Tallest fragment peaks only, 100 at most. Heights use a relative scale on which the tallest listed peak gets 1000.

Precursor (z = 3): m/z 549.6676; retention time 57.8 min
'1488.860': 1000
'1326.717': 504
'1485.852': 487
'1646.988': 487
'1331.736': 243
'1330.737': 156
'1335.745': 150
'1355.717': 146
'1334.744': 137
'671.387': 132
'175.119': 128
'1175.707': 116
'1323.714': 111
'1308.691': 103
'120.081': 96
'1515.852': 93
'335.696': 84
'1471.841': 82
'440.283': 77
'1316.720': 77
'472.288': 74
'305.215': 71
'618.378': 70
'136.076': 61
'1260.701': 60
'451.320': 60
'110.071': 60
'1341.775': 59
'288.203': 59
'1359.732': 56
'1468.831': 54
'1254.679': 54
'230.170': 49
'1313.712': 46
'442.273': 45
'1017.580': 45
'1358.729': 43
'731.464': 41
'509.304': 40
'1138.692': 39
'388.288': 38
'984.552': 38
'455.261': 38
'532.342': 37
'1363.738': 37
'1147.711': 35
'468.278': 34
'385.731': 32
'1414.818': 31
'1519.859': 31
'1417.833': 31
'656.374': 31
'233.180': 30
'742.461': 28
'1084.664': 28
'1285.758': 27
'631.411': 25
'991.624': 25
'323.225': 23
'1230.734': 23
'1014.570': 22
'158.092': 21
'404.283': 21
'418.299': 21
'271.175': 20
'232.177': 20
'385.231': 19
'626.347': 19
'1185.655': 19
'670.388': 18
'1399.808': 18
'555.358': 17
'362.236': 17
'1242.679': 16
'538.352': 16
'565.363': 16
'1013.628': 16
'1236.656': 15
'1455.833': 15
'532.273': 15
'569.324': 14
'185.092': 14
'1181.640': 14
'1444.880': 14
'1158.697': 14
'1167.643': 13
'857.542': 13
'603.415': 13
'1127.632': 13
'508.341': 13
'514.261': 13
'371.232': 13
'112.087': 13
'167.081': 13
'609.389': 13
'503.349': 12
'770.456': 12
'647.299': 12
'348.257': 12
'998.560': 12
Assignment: [TMTpro]-GFFSK[TMTpro]PSLR
Estimated confidence: 0.90
Mods: a TMTpro tag on the N-terminus and a TMTpro tag on K5
Precursor mass error: +0.5 ppm
Explained intensity: 21%
Bond coverage: 6 of 8
Taxon: Rattus norvegicus
Order taken from the database: S4-K5, P6-S7
Peak labels: 175.12: y1 | 288.20: y2 | 472.29: y4 | 991.62: y6 | 1138.69: y7 | 1285.76: y8 | 362.24: b1 | 509.30: b2 | 656.37: b3 | 1175.71: b5 | 158.09: y1-17 | 271.18: y2-17 | 455.26: y4-17 | 1341.78: b7-18 | 1147.71: a5 | 1646.99: precursor | 112.09: imm. R-17 | 120.08: imm. F | 305.22: intact tag

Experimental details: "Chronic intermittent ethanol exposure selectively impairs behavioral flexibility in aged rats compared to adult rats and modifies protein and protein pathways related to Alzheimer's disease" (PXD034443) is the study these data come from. The sample derives from Rattus norvegicus. Protease: trypsin. MS/MS acquired on Q Exactive HF.